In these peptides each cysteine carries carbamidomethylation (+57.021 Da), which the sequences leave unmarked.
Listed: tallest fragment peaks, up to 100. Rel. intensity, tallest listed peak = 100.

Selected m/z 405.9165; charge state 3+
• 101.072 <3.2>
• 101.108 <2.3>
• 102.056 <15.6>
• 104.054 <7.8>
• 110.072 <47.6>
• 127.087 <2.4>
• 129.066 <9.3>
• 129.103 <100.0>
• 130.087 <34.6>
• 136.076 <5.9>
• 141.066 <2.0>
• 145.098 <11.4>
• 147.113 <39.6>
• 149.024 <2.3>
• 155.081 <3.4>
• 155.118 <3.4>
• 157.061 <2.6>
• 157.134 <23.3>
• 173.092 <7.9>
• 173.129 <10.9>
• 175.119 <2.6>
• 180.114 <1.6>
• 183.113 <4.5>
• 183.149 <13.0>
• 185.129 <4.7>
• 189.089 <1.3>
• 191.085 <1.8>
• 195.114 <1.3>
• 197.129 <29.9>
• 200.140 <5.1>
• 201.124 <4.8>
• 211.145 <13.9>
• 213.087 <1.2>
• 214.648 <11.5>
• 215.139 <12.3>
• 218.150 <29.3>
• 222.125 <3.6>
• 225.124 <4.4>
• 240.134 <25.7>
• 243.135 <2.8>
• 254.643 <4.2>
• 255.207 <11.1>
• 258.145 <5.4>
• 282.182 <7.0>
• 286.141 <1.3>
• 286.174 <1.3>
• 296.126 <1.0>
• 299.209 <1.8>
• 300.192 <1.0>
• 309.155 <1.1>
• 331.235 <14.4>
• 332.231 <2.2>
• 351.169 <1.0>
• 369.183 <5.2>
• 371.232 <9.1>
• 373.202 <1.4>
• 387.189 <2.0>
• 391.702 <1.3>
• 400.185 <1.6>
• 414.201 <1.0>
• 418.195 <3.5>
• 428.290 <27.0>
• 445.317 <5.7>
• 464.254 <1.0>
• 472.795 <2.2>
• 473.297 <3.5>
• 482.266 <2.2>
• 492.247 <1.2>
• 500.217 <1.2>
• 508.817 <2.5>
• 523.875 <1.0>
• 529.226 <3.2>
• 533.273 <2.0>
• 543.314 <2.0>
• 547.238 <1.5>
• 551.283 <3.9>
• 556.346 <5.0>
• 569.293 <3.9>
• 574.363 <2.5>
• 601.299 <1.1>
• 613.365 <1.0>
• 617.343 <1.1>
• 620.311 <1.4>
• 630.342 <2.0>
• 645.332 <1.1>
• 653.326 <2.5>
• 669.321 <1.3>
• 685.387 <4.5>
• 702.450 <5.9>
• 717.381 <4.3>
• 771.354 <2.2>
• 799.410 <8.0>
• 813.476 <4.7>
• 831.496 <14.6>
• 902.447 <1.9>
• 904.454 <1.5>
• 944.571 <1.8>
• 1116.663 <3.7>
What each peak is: [(147.113, "y1"), (332.231, "y3"), (445.317, "y4"), (574.363, "y5"), (702.450, "y6"), (831.496, "y7"), (944.571, "y8"), (472.795, "y8++"), (1116.663, "y10"), (201.124, "b2"), (129.103, "y1-H2O"), (130.087, "y1-NH3"), (428.290, "y4-NH3"), (214.648, "y4-NH3++"), (556.346, "y5-H2O"), (813.476, "y7-H2O"), (183.113, "b2-H2O"), (173.129, "a2"), (299.209, "int. LGK"), (371.232, "int. IEK"), (387.189, "int. EKE"), (101.108, "imm. K"), (102.056, "imm. E")]
Leading candidate: VTAIEKELGKK
Confidence: 99%
Molecular formula: C54H98N14O17 | Mass error: +3.5 ppm | Intensity explained: 43% | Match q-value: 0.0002

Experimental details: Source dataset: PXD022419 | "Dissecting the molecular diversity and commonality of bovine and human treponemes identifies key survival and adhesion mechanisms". Sample details: material: cell pellet. The proteins had been digested by trypsin. Run on Q Exactive.